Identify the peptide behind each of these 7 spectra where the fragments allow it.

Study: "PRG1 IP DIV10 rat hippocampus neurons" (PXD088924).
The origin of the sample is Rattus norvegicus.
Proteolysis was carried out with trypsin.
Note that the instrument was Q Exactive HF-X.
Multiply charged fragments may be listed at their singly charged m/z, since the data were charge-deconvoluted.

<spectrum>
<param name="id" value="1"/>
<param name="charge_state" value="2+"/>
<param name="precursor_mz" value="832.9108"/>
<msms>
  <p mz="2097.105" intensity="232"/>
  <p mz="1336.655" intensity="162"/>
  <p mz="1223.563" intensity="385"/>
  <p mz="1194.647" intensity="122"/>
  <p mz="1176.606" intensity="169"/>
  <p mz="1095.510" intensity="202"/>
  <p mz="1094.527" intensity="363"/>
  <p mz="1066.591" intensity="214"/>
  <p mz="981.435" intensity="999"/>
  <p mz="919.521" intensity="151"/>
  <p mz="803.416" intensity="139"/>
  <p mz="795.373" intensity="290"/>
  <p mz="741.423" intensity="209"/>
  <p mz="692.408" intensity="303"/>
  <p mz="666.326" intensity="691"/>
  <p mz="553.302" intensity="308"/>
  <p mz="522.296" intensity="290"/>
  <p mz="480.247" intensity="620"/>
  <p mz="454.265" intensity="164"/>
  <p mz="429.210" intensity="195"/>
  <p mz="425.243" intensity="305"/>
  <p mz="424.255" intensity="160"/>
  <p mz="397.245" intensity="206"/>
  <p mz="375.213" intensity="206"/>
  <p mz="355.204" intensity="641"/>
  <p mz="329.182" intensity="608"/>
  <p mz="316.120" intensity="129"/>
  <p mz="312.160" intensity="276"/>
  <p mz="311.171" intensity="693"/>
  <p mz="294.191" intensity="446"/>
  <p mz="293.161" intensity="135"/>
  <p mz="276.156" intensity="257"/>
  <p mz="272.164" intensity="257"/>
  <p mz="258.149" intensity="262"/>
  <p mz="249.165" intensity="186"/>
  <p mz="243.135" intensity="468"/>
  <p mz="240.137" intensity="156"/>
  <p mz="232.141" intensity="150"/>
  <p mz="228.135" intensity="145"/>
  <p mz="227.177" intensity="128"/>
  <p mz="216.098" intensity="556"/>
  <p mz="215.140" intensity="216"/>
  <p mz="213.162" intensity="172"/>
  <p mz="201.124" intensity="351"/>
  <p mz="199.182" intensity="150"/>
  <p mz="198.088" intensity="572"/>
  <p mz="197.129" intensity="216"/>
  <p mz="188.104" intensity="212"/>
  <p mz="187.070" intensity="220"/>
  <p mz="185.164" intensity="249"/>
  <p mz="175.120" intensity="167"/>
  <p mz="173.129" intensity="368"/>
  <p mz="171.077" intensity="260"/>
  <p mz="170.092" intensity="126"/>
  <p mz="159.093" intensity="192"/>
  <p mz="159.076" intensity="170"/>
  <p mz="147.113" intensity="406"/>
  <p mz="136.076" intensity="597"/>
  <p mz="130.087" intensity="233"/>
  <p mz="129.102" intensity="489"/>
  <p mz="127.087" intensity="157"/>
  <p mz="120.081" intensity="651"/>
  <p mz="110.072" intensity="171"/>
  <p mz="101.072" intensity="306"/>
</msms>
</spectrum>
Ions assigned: 147.113 = y(1) +K; 480.247 = y(4) +GEF; 666.326 = y(5) +W; 795.373 = y(6) +E; 981.435 = y(8) +GE; 1094.527 = y(9) +L; 1223.563 = y(10) +E; 1336.655 = y(11) +L; 216.098 = b(2) +QS; 329.182 = b(3) +I; 741.423 = b(7); 129.102 = y(1)-H2O; 130.087 = y(1)-NH3; 198.088 = b(2)-H2O; 311.171 = b(3)-H2O; 312.160 = b(3)-NH3; 424.255 = b(4)-H2O; 425.243 = b(4)-NH3; 553.302 = b(5)-H2O; 101.072 = a(1); 188.104 = a(2); 173.129 = internal SI-CO; 199.182 = internal IL-CO; 201.124 = internal SI; 215.140 = internal LE-CO; 227.177 = internal IL; 243.135 = internal LE; 120.081 = immonium F; 159.093 = immonium W
Sequence: QSILELGEEWGEFK
P(correct): 0.95
Other candidates: -

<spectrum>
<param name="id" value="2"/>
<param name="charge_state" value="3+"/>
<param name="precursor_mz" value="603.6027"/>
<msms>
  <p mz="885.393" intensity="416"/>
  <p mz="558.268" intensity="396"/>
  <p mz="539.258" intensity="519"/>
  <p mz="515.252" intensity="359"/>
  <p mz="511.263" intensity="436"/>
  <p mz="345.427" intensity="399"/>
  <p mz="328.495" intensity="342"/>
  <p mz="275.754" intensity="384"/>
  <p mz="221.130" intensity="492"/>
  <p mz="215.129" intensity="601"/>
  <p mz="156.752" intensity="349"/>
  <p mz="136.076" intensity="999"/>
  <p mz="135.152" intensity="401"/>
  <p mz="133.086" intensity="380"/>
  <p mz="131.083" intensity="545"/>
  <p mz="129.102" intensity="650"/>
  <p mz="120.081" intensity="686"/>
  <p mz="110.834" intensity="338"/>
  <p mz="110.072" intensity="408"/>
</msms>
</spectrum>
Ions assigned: 131.083 = y(2)^2 +NK; 885.393 = y(7); 129.102 = b(2)^2 +KK; 120.081 = immonium F; 136.076 = immonium Y
Sequence: KKYQC[+57.0215]TDC[+57.0215]DFTTNK
P(correct): 0.60
Other candidates: -

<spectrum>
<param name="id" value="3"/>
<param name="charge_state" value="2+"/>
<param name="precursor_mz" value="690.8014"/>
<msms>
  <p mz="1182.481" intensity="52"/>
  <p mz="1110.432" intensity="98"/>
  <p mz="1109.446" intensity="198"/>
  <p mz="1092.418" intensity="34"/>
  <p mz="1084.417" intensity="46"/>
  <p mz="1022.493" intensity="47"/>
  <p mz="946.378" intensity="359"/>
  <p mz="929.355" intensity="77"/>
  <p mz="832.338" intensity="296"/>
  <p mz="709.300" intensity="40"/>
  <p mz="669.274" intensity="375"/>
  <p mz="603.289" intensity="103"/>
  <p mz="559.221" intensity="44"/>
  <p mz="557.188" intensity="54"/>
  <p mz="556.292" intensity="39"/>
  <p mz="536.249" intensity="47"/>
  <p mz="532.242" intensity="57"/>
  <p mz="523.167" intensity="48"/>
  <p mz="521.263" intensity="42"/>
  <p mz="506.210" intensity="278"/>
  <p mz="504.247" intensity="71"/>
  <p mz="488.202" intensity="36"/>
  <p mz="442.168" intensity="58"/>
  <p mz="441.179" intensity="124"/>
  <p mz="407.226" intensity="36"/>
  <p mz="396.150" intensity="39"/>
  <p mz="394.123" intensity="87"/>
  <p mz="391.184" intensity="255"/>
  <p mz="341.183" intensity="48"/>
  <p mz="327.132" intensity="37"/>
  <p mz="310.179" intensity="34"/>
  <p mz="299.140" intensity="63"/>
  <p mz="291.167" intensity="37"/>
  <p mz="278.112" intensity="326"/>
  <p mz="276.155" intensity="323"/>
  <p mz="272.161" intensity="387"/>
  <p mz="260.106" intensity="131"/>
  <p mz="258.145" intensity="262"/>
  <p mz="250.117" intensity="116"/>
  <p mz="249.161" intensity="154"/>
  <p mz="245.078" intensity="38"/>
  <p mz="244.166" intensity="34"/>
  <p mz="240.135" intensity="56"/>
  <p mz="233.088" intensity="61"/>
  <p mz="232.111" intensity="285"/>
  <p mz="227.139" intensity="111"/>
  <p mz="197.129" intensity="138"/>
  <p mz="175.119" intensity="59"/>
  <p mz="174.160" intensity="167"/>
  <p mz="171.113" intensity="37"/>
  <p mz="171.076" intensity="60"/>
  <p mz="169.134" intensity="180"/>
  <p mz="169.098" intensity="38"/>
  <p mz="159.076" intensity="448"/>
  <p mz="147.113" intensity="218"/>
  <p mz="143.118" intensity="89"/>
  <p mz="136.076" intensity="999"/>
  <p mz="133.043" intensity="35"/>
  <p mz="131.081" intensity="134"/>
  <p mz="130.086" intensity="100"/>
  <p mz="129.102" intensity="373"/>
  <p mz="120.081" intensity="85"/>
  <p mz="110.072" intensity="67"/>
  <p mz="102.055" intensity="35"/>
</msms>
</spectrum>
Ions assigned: 147.113 = y(1) +K; 276.155 = y(2) +E; 391.184 = y(3) +D; 506.210 = y(4) +D; 669.274 = y(5) +Y; 832.338 = y(6) +Y; 946.378 = y(7) +N; 1109.446 = y(8) +Y; 159.076 = b(2) +TG; 272.161 = b(3) +L; 129.102 = y(1)-H2O; 130.086 = y(1)-NH3; 258.145 = y(2)-H2O; 488.202 = y(4)-H2O; 929.355 = y(7)-NH3; 1092.418 = y(8)-NH3; 532.242 = b(5)-NH3; 131.081 = a(2); 244.166 = a(3); 143.118 = internal GL-CO; 171.113 = internal GL; 245.078 = internal DE; 250.117 = internal YN-CO; 278.112 = internal YN; 299.140 = internal YY-CO; 327.132 = internal YY; 394.123 = internal YDD; 441.179 = internal YNY; 523.167 = internal YDDE; 557.188 = internal YYDD; 102.055 = immonium E; 136.076 = immonium Y
Sequence: TGLYNYYDDEK
P(correct): 0.99
Other candidates: -

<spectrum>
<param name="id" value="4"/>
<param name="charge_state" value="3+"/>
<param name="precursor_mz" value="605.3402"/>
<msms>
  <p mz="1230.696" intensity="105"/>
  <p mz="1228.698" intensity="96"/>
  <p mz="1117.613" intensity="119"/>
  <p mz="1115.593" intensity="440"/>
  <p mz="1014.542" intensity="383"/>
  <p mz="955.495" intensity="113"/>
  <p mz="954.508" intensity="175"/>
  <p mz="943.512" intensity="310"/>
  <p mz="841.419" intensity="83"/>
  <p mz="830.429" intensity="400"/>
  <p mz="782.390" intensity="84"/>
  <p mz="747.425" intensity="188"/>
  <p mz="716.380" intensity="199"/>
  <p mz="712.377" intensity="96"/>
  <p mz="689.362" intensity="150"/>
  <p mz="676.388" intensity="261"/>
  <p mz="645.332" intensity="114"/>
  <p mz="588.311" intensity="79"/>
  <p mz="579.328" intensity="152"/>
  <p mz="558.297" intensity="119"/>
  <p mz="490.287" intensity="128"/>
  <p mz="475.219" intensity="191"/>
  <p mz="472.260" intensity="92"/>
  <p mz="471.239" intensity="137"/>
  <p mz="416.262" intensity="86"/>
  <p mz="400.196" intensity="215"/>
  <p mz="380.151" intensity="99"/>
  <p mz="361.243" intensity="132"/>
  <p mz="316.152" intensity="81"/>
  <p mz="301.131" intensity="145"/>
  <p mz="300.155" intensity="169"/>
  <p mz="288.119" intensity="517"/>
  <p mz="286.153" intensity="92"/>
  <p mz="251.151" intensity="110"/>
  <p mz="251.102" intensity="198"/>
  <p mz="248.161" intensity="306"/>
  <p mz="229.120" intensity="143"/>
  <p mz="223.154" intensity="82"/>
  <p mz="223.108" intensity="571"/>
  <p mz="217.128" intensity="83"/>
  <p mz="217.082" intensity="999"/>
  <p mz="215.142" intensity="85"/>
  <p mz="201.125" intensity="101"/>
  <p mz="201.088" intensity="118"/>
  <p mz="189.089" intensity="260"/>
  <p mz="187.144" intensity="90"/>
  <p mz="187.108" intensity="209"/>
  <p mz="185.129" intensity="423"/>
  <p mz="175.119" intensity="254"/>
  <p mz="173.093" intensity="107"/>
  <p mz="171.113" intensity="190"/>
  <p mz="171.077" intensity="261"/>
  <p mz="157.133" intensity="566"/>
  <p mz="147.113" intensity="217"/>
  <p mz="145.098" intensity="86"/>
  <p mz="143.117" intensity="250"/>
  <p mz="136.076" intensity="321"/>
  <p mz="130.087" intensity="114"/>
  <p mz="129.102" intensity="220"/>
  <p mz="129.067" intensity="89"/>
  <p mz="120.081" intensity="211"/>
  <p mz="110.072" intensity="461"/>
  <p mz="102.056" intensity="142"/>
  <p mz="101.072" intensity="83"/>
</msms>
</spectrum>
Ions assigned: 147.113 = y(1) +K; 248.161 = y(2) +T; 361.243 = y(3) +L; 490.287 = y(4) +E; 676.388 = y(6) +SV; 747.425 = y(7) +A; 1117.613 = y(10) +QEL; 1230.696 = y(11) +L; 185.129 = b(2) +IA; 954.508 = b(8); 129.102 = y(1)-H2O; 130.087 = y(1)-NH3; 157.133 = a(2); 316.152 = internal SVE; 400.196 = internal VYH; 471.239 = internal AVYH; 101.072 = immonium Q; 102.056 = immonium E; 110.072 = immonium H; 136.076 = immonium Y
Sequence: IAVYHLQELASVELTK
P(correct): 0.99
Other candidates: -

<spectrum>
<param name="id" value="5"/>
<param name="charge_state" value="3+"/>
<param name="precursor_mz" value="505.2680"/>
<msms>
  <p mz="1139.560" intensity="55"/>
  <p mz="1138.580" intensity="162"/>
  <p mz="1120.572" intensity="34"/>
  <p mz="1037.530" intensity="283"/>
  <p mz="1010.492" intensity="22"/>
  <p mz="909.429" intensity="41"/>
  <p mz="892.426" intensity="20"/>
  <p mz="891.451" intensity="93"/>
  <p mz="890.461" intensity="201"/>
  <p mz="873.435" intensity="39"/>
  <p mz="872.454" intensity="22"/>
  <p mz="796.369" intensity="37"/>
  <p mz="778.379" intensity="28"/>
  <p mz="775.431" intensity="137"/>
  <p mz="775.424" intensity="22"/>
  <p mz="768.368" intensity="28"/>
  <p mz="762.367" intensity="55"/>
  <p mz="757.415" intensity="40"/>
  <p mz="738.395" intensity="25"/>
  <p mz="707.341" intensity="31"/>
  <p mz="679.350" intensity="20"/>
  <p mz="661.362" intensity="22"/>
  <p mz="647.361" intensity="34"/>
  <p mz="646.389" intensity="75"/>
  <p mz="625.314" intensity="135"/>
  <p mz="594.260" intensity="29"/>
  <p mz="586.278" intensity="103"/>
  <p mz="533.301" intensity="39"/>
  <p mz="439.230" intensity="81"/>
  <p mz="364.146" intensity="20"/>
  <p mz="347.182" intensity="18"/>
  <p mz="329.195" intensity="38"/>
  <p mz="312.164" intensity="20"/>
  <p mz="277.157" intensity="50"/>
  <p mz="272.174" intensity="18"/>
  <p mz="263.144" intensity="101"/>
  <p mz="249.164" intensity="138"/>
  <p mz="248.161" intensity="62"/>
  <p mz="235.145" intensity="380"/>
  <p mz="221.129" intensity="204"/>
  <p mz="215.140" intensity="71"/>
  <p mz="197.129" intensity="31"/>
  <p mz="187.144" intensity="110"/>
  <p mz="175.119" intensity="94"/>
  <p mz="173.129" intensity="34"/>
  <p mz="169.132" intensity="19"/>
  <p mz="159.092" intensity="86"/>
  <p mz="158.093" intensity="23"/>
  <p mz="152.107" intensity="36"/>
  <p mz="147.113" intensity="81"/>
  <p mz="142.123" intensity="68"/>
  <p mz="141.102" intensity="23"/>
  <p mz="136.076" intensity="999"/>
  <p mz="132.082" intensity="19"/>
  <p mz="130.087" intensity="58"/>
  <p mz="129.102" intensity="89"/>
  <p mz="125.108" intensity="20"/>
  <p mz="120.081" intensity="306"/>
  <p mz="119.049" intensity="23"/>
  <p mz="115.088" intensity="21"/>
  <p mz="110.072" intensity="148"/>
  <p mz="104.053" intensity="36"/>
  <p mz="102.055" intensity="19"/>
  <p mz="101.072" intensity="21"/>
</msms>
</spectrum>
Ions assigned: 147.113 = y(1) +K; 248.161 = y(2) +T; 533.301 = y(4) +RE; 646.389 = y(5) +L; 775.431 = y(6) +E; 890.461 = y(7) +D; 1037.530 = y(8) +F; 1138.580 = y(9) +T; 263.144 = b(2) +VY; 129.102 = y(1)-H2O; 130.087 = y(1)-NH3; 757.415 = y(6)-H2O; 872.454 = y(7)-H2O; 873.435 = y(7)-NH3; 1120.572 = b(9)-NH3; 625.314 = b(10)-NH3^2; 235.145 = a(2); 187.144 = internal LT-CO; 197.129 = internal LT-H2O; 215.140 = internal LT; 277.157 = internal YL; 102.055 = immonium E; 120.081 = immonium F; 136.076 = immonium Y
Sequence: VYLTFDELRETK
P(correct): 0.99
Other candidates: -

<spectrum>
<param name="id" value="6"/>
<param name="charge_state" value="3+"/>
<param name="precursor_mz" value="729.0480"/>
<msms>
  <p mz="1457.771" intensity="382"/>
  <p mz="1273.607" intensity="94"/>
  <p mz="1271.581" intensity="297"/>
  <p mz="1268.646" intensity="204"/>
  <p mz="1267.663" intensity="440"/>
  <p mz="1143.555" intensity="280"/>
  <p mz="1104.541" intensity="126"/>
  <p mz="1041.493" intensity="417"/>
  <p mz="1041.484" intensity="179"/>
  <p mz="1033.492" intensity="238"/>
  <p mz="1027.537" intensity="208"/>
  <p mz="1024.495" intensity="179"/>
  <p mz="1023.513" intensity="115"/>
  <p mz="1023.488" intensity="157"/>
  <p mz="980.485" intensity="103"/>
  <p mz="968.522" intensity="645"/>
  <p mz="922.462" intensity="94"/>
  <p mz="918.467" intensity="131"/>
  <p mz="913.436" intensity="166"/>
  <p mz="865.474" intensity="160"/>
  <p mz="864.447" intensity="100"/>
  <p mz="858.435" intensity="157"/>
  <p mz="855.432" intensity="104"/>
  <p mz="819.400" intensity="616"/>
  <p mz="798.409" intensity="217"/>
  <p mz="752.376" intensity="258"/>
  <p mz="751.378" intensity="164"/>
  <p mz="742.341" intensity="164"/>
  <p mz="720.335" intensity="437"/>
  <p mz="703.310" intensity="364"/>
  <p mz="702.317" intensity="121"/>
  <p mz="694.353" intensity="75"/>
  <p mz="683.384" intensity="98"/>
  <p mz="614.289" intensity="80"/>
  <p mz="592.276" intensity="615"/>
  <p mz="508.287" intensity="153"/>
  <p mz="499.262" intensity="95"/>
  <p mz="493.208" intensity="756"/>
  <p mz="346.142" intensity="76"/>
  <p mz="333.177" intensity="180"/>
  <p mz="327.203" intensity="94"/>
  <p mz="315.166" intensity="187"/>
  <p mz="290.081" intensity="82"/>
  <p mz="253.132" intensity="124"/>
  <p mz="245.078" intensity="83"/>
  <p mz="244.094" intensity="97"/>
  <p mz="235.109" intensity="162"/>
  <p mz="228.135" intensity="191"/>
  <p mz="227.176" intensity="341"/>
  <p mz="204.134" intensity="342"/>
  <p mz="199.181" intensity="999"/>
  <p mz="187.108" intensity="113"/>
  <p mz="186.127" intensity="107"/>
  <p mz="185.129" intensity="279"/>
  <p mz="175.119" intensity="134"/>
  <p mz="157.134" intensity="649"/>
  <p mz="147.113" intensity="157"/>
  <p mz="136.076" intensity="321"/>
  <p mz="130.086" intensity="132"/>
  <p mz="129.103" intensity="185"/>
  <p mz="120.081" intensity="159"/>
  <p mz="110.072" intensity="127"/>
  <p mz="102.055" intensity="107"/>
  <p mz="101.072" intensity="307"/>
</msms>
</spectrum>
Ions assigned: 147.113 = y(1) +K; 204.134 = y(2) +G; 333.177 = y(3) +E; 493.208 = y(4) +C[+57.0215]; 592.276 = y(5) +V; 720.335 = y(6) +Q; 819.400 = y(7) +V; 918.467 = y(8) +V; 1033.492 = y(9) +D; 1104.541 = y(10) +A; 858.435 = y(15)^2; 227.176 = b(2) +LL; 968.522 = b(8); 1267.663 = b(11) +LAD; 129.103 = y(1)-H2O; 130.086 = y(1)-NH3; 187.108 = y(2)-NH3; 315.166 = y(3)-H2O; 702.317 = y(6)-H2O; 703.310 = y(6)-NH3; 199.181 = a(2); 157.134 = internal LA-CO; 185.129 = internal LA; 228.135 = internal VQ; 244.094 = internal QD; 290.081 = internal C[+57.0215]E; 327.203 = internal VVQ; 499.262 = internal QDVR; 101.072 = immonium Q; 102.055 = immonium E
Sequence: LLQDVRQDLADVVQVC[+57.0215]EGK
P(correct): 0.99
Other candidates: -

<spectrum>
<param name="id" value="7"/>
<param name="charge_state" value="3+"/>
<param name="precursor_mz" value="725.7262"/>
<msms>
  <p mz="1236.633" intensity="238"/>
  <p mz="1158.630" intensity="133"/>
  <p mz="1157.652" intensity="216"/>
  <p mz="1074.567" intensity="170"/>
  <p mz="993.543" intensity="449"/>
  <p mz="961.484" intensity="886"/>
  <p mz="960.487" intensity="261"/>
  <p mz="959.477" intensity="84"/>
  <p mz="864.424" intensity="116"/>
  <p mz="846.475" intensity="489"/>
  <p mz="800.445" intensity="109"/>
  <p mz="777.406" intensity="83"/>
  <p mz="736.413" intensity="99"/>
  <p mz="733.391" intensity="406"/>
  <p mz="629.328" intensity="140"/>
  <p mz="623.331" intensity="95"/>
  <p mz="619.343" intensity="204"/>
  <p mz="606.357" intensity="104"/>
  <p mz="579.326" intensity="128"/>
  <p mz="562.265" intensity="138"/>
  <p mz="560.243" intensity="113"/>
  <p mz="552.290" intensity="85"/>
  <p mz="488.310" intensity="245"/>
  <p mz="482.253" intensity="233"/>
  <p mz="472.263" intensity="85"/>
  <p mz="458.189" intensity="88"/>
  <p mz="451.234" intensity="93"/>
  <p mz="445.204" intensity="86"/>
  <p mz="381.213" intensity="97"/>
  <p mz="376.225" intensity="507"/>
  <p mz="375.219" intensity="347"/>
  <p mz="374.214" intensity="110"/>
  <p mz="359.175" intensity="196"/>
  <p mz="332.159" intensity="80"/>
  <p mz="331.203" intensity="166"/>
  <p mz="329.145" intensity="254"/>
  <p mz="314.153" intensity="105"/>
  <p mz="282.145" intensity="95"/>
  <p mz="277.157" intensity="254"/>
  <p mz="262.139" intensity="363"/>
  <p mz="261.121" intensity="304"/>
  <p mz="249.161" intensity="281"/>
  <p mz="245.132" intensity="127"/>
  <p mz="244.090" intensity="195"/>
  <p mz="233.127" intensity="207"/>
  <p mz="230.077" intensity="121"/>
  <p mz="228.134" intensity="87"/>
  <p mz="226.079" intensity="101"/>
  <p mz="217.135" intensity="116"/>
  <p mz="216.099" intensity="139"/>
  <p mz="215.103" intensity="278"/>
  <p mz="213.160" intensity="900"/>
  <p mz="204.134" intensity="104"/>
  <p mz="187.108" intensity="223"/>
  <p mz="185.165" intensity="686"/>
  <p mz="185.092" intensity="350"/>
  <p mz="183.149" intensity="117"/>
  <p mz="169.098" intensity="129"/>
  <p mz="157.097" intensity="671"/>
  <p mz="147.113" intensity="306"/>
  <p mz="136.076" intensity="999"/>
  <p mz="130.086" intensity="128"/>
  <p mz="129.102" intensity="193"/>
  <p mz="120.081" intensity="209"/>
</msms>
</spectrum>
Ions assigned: 147.113 = y(1) +K; 204.134 = y(2) +G; 606.357 = y(6); 800.445 = y(8) +GH; 1157.652 = y(11) +PFL; 579.326 = y(11)^2; 185.092 = b(2) +SP; 282.145 = b(3) +P; 445.204 = b(4) +Y; 129.102 = y(1)-H2O; 130.086 = y(1)-NH3; 187.108 = y(2)-NH3; 157.097 = a(2); 552.290 = internal PFLGH; 623.331 = internal PFLGHA; 120.081 = immonium F; 136.076 = immonium Y
Sequence: SPPYIYSPIPFLGHAIAFGK
P(correct): 0.90
Other candidates: -